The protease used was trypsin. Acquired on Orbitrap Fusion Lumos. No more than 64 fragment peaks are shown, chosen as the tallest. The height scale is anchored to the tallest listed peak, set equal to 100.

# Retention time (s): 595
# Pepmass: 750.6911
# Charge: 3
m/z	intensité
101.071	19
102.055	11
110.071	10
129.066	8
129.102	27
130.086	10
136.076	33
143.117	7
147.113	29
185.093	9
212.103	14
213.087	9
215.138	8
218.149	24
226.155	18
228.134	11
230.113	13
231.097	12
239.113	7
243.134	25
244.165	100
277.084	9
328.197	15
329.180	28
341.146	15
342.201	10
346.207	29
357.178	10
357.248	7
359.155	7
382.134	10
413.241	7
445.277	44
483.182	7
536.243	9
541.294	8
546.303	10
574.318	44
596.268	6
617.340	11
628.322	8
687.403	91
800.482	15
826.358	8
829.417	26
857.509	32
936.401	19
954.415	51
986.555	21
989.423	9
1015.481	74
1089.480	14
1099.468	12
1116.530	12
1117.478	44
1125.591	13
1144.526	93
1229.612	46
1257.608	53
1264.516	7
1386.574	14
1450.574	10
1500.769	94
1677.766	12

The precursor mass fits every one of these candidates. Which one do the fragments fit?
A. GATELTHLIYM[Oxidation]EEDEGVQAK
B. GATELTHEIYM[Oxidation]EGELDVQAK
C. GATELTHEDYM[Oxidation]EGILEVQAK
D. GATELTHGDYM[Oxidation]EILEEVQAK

C, GATELTHEDYM[Oxidation]EGILEVQAK.

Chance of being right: 99%
Peak annotations: a2 at 101.071, imm. E at 102.055, imm. H at 110.071, b2 at 129.066, y1-18 at 129.102, y1-17 at 130.086, imm. Y at 136.076, y1 at 147.113, b3-18 at 212.103, internal TE-18 at 213.087, internal LT at 215.138, y2 at 218.149, internal VQ at 228.134, b3 at 230.113, internal TE at 231.097, internal TH at 239.113, internal EL at 243.134, internal M[Oxidation]E at 277.084, y3-18 at 328.197, y3-17 at 329.180, b4-18 at 341.146, internal LEV at 342.201, y3 at 346.207, internal EVQ at 357.178, b4 at 359.155, internal HED at 382.134, internal EGIL at 413.241, y4 at 445.277, internal THED at 483.182, y5 at 574.318, y6 at 687.403, y7 at 800.482, y8 at 857.509, b9-18 at 936.401, b9 at 954.415, y9 at 986.555, a10 at 1089.480, b10-18 at 1099.468, b10 at 1117.478, b11 at 1264.516, b13-64 at 1386.574, b13 at 1450.574, y14 at 1677.766